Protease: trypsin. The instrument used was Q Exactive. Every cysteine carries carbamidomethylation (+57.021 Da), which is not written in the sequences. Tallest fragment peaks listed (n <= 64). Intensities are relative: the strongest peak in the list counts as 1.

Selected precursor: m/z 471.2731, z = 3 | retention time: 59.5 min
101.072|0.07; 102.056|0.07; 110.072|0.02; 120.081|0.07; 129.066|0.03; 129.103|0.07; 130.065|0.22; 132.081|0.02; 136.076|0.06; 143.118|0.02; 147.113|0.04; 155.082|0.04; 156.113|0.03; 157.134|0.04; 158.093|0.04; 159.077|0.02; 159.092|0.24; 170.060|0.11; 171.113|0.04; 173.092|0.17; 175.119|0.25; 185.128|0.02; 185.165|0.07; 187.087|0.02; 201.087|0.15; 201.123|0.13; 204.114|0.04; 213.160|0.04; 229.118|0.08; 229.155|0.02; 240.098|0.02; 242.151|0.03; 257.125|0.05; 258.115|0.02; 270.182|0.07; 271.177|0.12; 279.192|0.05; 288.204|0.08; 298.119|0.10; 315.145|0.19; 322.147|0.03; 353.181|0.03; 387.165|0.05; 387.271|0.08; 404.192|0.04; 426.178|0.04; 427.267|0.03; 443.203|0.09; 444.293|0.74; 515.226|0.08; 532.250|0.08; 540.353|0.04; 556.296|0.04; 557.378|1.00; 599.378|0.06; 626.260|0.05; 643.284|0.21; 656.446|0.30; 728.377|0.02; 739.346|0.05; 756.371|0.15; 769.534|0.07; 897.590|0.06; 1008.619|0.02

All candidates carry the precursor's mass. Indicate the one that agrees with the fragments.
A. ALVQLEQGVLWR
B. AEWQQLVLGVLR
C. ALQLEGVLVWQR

B

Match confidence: 0.99
Ion assignments:
imm(Q): 101.07
imm(E): 102.06
internal LG-CO: 143.12
y1-NH3: 158.09
imm(W): 159.09
internal LG: 171.11
a2: 173.09
y1: 175.12
internal LV-CO: 185.17
b2: 201.09
internal LV: 213.16
internal QL: 242.15
internal QQ: 257.13
internal VLG: 270.18
y2-NH3: 271.18
y5++: 279.19
y2: 288.20
internal WQ: 315.15
b3: 387.17
y3: 387.27
y4-NH3: 427.27
internal WQQ: 443.20
y4: 444.29
b4: 515.23
y5-NH3: 540.35
y5: 557.38
b5-NH3: 626.26
b5: 643.28
y6: 656.45
a6: 728.38
b6-NH3: 739.35
b6: 756.37
y7: 769.53
y8: 897.59
y9-NH3: 1008.62